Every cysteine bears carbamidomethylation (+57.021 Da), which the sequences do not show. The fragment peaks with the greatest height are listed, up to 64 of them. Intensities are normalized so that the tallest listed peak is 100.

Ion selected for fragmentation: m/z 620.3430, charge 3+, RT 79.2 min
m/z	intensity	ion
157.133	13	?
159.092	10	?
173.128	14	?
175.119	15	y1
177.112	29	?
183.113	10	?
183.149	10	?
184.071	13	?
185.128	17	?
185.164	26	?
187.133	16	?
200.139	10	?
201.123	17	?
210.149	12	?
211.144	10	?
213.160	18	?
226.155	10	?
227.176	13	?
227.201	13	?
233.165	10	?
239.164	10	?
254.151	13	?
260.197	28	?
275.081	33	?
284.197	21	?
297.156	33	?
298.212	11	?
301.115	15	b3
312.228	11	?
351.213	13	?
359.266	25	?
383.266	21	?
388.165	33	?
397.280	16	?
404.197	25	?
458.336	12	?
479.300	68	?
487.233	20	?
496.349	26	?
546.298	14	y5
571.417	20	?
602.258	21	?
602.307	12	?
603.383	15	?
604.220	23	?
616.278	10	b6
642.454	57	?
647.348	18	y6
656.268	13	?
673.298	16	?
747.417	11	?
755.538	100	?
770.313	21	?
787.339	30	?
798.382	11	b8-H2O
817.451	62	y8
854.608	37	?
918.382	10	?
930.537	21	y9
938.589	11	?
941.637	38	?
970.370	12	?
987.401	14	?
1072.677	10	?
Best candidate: NDAAMLLSIIGITNTVGR, probability 90%
Precursor mass error: +4.8 ppm
Explained intensity: 12%
Cleavages seen: 7 of 17
From protein: GH22266p (Dmel\CG13907, Q9W0L6)
Location: 605-622
Observed mass: 1858.007 Da

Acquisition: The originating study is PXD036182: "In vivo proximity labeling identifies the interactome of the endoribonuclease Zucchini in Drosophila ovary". Organism: Drosophila melanogaster. Recorded for this sample: material: ovary; genotype: transgenic Zucchini-TurboID; treatment: bait: Zucchini-TurboID; extract: streptavidin-enriched biotinylated peptides. Protease used: trypsin. For these measurements the instrument was Orbitrap Eclipse and fragmentation was done by HCD.